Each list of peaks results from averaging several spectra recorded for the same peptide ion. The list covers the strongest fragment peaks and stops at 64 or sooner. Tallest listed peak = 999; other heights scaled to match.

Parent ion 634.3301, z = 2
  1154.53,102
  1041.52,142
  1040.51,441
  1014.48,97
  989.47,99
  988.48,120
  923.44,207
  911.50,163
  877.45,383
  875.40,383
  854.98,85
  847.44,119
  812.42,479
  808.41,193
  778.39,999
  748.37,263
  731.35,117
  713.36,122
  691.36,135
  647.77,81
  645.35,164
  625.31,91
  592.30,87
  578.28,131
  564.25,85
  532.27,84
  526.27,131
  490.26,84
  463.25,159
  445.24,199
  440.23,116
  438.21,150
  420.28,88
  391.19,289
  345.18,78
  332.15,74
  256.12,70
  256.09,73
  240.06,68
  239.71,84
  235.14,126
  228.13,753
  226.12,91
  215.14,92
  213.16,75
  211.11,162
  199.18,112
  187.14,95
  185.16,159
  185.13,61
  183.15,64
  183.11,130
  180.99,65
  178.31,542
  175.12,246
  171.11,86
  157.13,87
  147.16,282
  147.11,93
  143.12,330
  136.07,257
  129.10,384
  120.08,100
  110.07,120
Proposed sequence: LNYVSLDTQSK, probability 0.99
Molecular formula: C55H90N14O20; Matched intensity: 42%; From protein: Peptidase T (pepT, P29745); Location: 9-19; Order taken from the database: T8-S10
Peak identities:
- y7, 778.39
- b2, 228.13
- y9, 1040.51
- y1-H2O, 129.10
- y8, 877.45
- b3, 391.19
- imm(Y), 136.07
- y4-H2O, 445.24
- b2-NH3, 211.11
- y4, 463.25
- y9 iso1, 1041.52
- y6, 691.36
- y5, 578.28
- y10, 1154.53
- y1, 147.11
- parent-H2O++, 625.31
- b4, 490.26
- y3-NH3, 345.18

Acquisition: Taxonomy: Escherichia coli. The fragments were produced by HCD.